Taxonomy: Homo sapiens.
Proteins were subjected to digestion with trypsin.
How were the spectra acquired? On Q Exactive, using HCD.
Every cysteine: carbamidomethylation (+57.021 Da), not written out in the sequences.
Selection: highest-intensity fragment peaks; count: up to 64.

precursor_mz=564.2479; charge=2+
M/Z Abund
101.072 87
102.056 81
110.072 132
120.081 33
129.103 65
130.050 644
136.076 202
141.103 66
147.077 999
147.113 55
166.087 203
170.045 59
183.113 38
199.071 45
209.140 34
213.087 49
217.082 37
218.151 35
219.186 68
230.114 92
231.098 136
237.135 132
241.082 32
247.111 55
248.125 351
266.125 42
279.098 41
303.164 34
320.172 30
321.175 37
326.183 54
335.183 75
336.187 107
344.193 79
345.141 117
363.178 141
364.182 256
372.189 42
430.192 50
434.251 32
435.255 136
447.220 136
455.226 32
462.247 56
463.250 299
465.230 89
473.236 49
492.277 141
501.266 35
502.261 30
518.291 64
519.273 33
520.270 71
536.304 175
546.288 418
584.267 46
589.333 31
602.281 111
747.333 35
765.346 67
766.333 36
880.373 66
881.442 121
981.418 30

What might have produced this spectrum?
K[GG]TEEYDTQ, confident, 99%

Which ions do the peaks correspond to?
147.077,y(1)
248.125,y(2)
344.193,b(2)
473.236,b(3)
602.281,b(4)
765.346,b(5)
880.373,b(6)
981.418,b(7)
130.050,y(1)-17
230.114,y(2)-18
231.098,y(2)-17
345.141,y(3)-18
326.183,b(2)-18
455.226,b(3)-18
584.267,b(4)-18
747.333,b(5)-18
199.071,internal DT-18
217.082,internal DT
279.098,internal YD
101.072,imm Q
102.056,imm E
136.076,imm Y

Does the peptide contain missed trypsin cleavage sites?
None present.

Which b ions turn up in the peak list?
b2, b3, b4, b5, b6 and b7.